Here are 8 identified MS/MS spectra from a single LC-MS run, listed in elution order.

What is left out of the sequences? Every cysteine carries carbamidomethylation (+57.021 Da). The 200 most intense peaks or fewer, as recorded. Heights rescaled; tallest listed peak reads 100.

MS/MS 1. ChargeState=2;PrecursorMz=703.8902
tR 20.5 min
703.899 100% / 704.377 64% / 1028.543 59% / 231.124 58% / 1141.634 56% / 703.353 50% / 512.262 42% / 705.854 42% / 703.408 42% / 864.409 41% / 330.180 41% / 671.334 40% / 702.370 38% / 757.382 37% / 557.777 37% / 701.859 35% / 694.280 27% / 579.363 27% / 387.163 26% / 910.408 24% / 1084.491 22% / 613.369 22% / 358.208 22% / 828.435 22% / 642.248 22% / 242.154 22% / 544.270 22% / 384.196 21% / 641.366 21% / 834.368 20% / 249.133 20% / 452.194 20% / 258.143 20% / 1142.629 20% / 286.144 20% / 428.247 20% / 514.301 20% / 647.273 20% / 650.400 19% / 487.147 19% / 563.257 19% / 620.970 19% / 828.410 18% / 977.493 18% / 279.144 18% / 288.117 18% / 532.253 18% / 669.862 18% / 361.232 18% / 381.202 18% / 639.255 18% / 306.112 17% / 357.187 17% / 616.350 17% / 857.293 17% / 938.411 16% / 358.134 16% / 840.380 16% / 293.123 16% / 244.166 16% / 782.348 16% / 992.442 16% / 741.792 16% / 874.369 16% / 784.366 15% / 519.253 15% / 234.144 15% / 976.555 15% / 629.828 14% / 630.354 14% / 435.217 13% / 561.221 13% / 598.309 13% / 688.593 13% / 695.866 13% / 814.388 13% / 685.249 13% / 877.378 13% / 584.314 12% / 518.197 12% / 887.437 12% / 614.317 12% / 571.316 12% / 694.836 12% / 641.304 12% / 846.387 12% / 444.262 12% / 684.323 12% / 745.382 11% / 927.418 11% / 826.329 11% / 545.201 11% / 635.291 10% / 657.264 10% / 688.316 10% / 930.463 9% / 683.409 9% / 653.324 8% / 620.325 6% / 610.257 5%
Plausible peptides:
* KHLSLAPEVEQR [fairly confident, 90%]
Error: -1.4 ppm
Order not shown by the fragments: K1-H2, S4-L5, P7-R12
Marked peaks: 249.133 (b2-NH3); 361.232 (b3-H2O); 571.316 (y10^2+); 579.363 (b5); 650.400 (b6); 757.382 (y6); 828.410 (y7); 1028.543 (y9); 1141.634 (y10); 1142.629 (y10 M+1)

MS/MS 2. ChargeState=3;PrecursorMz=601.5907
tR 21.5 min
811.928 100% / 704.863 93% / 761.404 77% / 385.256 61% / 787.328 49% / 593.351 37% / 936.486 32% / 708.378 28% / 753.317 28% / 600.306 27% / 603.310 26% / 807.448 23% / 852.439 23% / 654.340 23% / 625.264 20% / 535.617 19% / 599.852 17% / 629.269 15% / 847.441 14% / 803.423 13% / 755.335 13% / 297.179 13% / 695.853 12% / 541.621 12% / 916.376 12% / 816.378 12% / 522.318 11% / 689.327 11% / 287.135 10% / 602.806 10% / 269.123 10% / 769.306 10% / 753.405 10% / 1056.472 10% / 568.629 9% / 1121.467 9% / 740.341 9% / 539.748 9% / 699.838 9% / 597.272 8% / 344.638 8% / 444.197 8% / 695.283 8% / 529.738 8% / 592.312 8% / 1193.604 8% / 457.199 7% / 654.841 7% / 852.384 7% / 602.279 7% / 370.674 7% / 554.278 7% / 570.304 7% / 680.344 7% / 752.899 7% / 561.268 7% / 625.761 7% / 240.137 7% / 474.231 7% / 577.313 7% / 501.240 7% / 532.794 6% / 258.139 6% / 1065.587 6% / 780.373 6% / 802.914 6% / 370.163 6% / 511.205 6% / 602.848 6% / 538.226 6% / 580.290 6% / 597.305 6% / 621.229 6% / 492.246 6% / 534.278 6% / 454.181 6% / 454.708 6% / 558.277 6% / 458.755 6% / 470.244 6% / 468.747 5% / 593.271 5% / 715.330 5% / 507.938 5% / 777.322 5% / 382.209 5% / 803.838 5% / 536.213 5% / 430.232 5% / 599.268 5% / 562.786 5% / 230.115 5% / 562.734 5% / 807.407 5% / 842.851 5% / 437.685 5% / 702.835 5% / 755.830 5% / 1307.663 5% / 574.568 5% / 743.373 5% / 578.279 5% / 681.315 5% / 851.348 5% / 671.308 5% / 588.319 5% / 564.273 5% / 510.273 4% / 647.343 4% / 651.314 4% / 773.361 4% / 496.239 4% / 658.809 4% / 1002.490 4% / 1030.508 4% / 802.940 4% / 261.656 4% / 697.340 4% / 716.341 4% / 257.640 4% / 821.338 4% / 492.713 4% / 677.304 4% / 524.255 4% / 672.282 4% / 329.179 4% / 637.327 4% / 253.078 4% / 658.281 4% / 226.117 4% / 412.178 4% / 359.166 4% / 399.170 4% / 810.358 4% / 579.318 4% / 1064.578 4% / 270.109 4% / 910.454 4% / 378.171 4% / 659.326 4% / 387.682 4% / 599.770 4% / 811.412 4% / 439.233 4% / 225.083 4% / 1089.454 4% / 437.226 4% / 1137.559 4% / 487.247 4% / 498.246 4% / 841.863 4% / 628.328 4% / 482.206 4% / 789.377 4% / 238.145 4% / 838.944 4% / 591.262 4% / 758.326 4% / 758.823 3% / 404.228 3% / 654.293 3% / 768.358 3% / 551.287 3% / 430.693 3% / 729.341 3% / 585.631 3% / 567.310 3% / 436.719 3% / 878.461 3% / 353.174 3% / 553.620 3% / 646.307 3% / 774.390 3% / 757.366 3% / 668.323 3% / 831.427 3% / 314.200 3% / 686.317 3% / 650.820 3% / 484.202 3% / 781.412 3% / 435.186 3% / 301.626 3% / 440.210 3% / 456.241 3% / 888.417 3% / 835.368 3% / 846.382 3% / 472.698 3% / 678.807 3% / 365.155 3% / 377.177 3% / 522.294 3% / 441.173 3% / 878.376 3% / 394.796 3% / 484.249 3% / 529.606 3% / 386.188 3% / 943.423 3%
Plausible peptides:
* TQGCVHGFYGASSM(+15.99)ER [fairly confident, 90%]
Error: -0.5 ppm
Order not shown by the fragments: H6-F8, G10-A11, S13-R16
Marked peaks: 230.115 (b2); 269.123 (b3-H2O); 270.109 (b3-NH3); 287.135 (b3); 435.186 (b8-H2O^2+); 444.197 (b8^2+); 474.231 (y4-CH4SO); 538.226 (y4); 597.272 (y11-CH4SO^2+); 625.264 (y5); 629.269 (y11^2+); 678.807 (y12^2+); 753.317 (y7); 755.335 (y14-CH4SO^2+); 755.830 (y14-CH4SO^2+ M+1); 787.328 (y14^2+); 842.851 (y15-NH3^2+); 851.348 (y15^2+); 852.384 (y8-CH4SO); 916.376 (y8); 1056.472 (y10-CH4SO); 1089.454 (b10-H2O)

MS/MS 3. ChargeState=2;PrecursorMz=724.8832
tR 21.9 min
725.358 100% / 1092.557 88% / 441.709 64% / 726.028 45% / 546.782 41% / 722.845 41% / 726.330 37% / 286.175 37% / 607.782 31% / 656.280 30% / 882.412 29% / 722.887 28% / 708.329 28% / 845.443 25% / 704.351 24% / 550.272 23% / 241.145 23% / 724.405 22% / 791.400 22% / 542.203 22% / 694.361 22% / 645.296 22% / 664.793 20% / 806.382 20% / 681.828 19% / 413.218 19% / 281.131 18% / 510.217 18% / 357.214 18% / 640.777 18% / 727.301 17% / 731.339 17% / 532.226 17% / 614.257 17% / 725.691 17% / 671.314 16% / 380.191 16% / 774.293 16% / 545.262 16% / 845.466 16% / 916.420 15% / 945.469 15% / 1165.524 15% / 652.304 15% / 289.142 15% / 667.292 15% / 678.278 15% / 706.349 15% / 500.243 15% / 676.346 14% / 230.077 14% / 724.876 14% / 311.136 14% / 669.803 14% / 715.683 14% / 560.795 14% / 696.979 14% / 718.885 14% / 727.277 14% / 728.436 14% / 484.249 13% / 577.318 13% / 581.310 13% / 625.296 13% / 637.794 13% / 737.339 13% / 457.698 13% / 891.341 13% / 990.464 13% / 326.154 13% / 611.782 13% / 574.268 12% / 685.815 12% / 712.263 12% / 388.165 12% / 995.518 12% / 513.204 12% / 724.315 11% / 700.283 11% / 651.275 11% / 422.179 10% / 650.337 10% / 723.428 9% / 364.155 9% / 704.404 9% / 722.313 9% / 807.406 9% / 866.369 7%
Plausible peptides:
* TALAPLPNNTSHGR [fairly confident, 90%]
Error: -0.9 ppm
Order not shown by the fragments: T1-L3, P7-N8, N9-R14
Marked peaks: 286.175 (b3); 357.214 (b4); 441.709 (y8^2+); 546.782 (y10^2+); 671.314 (y6); 882.412 (y8); 995.518 (y9); 1092.557 (y10)

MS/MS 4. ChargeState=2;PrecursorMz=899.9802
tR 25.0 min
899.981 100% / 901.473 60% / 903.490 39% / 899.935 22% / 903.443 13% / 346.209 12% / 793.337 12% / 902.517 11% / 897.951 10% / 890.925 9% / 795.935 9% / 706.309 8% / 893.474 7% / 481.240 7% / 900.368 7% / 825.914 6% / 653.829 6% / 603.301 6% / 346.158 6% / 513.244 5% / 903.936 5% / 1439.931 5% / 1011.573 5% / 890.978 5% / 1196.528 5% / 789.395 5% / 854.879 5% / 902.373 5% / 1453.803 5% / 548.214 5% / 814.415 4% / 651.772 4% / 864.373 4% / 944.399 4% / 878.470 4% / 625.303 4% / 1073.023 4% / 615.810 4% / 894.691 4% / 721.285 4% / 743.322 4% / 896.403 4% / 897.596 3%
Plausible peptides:
* AHHSVASVSLDHLVAQK [fairly confident, 90%]
Error: -1.5 ppm
Order not shown by the fragments: A1-H2, S4-A6, S7-V8, S9-V14, A15-K17
Marked peaks: 346.209 (y3); 603.301 (b6); 789.395 (b8); 795.935 (y15^2+); 890.978 (p-H2O^2+); 899.981 (p^2+); 1453.803 (y14)

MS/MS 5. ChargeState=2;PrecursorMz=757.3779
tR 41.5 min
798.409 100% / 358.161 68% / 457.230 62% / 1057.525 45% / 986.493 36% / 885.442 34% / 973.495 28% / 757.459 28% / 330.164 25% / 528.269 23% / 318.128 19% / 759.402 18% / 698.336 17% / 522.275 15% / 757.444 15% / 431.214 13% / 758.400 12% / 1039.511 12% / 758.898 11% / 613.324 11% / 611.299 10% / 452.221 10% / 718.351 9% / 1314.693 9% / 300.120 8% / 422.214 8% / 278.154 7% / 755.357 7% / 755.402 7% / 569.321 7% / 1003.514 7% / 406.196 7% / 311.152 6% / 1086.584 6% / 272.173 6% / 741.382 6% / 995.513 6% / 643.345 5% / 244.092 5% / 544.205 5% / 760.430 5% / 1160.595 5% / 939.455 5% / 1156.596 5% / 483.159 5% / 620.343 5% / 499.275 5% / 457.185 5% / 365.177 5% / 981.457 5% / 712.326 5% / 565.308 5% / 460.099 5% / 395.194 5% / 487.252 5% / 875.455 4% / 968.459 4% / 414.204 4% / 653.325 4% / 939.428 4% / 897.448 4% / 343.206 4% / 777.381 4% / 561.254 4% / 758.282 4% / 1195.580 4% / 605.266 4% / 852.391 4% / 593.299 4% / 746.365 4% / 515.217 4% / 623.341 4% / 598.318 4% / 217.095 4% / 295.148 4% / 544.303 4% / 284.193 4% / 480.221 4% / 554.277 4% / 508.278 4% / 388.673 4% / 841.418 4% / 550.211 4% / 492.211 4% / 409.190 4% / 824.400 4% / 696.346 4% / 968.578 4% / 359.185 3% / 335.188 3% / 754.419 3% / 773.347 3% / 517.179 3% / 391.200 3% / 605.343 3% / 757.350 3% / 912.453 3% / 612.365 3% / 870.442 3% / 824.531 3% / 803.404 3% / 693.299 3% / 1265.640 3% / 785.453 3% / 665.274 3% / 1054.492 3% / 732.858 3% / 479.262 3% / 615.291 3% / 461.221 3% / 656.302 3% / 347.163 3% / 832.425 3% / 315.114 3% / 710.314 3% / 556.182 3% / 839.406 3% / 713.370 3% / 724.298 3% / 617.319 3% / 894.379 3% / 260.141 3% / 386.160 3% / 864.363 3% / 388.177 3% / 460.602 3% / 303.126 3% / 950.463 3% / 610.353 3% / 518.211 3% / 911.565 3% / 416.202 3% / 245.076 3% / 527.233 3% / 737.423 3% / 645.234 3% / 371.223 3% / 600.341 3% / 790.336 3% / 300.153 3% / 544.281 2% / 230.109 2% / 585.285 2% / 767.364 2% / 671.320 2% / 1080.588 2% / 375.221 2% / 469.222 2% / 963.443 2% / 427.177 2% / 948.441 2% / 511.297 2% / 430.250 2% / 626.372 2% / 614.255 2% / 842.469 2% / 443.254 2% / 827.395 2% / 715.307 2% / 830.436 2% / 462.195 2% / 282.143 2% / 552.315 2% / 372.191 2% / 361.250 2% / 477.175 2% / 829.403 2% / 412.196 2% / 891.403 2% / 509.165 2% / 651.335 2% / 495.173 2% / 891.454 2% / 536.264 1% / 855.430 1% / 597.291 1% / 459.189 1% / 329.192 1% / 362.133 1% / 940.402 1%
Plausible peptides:
* (+42.01)-SDLVATSPSPSSAPR [confident, 99%]
Error: -0.5 ppm
Order not shown by the fragments: S1-D2, P8-S12, P14-R15
Marked peaks: 245.076 (b2); 272.173 (y2); 282.143 (internal-PSP); 330.164 (a3); 343.206 (y3); 358.161 (b3); 391.200 (y8-NH3^2+); 457.230 (b4); 528.269 (b5); 611.299 (b6-H2O); 698.336 (b7-H2O); 798.409 (y8); 885.442 (y9); 986.493 (y10); 1039.511 (y11-H2O); 1057.525 (y11); 1156.596 (y12)

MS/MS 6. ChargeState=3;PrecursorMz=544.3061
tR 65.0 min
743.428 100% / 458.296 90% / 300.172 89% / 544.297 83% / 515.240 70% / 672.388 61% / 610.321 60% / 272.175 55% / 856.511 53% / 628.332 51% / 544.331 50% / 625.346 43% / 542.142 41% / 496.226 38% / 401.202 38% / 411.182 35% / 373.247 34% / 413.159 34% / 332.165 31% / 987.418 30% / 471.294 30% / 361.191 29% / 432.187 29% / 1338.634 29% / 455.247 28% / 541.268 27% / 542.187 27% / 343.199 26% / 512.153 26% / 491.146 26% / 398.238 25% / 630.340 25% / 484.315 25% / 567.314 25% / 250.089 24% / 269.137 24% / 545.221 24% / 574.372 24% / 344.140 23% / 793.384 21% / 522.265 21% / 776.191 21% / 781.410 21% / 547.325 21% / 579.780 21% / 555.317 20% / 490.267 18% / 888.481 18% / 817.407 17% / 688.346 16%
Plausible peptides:
* LGTDQLFIAVDPLTK [fairly confident, 90%]
Error: -0.8 ppm
Order not shown by the fragments: L1-Q5, V10-D11, P12-K15
Marked peaks: 458.296 (y4); 515.240 (b5); 555.317 (y5-H2O); 610.321 (b6-H2O); 628.332 (b6); 672.388 (y6); 743.428 (y7); 856.511 (y8); 888.481 (b8)

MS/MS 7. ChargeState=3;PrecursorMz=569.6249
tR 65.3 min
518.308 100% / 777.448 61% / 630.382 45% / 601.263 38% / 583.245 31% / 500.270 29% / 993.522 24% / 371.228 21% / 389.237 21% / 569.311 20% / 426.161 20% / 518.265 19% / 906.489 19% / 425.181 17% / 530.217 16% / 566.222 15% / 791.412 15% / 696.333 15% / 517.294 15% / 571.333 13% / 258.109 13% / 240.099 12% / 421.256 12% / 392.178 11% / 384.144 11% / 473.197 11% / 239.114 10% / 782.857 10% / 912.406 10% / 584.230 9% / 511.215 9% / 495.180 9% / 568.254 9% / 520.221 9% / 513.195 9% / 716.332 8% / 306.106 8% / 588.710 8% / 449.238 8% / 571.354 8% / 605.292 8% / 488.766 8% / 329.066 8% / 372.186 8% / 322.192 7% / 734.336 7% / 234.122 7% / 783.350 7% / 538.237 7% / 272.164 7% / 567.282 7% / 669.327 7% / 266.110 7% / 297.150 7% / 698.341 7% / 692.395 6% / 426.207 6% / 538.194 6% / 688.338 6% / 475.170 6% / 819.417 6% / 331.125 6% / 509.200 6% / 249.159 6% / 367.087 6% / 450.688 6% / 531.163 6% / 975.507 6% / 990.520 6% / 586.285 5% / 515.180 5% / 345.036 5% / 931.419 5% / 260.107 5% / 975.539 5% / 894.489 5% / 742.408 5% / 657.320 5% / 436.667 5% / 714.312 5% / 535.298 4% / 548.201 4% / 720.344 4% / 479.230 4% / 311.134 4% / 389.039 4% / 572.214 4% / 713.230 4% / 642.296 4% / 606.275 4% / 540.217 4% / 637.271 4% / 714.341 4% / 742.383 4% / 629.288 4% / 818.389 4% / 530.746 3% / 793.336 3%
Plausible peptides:
* QQADSALSEFLQEIK [confident, 99%]
Error: +0.3 ppm
Order not shown by the fragments: Q1-S5, E13-K15
Marked peaks: 239.114 (b2-H2O); 240.099 (b2-NH3); 258.109 (internal-QE); 311.134 (b3-NH3); 371.228 (y3-H2O); 389.237 (y3); 425.181 (b4-H2O); 426.161 (b4-NH3); 500.270 (y4-NH3); 513.195 (b5-NH3); 517.294 (y4); 530.217 (b5); 583.245 (b6-H2O); 584.230 (b6-NH3); 601.263 (b6); 630.382 (y5); 696.333 (b7-H2O); 714.341 (b7); 777.448 (y6); 906.489 (y7); 912.406 (b9-H2O); 975.507 (y8-H2O); 993.522 (y8)

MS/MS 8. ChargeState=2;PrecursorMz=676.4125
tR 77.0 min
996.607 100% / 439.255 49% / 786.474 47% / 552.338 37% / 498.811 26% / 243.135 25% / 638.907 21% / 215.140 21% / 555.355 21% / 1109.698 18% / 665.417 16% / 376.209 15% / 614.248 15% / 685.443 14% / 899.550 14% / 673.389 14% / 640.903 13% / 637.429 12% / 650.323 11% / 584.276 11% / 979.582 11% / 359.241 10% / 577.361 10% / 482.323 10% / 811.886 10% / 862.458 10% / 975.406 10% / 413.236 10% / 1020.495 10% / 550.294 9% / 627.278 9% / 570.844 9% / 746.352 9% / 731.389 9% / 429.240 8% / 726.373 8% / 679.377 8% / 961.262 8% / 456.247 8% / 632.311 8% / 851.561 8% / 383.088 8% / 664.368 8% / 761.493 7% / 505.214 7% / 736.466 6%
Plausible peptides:
* ELLPLLDILANK [fairly confident, 90%]
Error: -1.3 ppm
Order not shown by the fragments: E1-L2, D7-K12
Marked peaks: 215.140 (a2); 243.135 (b2); 439.255 (internal-PLLD); 498.811 (y9^2+); 552.338 (internal-PLLDI); 555.355 (y10^2+); 673.389 (y6); 786.474 (y7); 899.550 (y8); 979.582 (y9-NH3); 996.607 (y9); 1109.698 (y10)

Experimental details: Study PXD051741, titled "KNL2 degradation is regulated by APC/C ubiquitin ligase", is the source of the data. Origin (species): Arabidopsis thaliana. Conditions of this sample: extract: IgG bead affinity purification, in-gel tryptic digest. The digestion used trypsin. Measured on maXis.